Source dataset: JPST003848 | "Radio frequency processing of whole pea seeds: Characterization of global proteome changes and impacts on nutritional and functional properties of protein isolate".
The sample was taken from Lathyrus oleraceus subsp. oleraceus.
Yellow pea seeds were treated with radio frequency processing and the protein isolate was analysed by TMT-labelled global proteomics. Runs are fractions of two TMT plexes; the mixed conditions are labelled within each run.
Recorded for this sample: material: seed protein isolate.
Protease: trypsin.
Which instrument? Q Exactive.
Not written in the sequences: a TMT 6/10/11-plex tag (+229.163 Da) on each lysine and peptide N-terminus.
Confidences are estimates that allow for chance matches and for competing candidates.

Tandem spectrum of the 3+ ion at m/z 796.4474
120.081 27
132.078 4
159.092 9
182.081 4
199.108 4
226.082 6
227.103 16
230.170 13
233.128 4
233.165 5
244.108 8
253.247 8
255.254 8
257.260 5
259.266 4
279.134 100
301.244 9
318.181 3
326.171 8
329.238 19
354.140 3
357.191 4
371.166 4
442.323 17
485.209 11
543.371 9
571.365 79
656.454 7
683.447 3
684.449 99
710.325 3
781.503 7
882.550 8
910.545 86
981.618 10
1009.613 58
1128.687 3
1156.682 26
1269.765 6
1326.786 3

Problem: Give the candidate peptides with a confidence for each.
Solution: VLELPEVFIGANQWGLIPY (prob. 99%)

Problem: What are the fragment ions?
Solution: 120.081 -> Imm-F; 159.092 -> Imm-W; 182.081 -> y1; 199.108 -> int. PE-CO; 227.103 -> int. PE; 230.170 -> cleaved tag; 244.108 -> int. WG; 279.134 -> y2; 301.244 -> a1; 318.181 -> int. FIG; 326.171 -> int. PEV; 329.238 -> b1; 357.191 -> int. WGL; 371.166 -> int. GANQ; 442.323 -> b2; 543.371 -> a3; 571.365 -> b3; 656.454 -> a4; 684.449 -> b4; 781.503 -> b5; 882.550 -> a6; 910.545 -> b6; 981.618 -> a7; 1009.613 -> b7; 1128.687 -> a8; 1156.682 -> b8; 1269.765 -> b9; 1326.786 -> b10

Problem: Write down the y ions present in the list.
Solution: y1 and y2.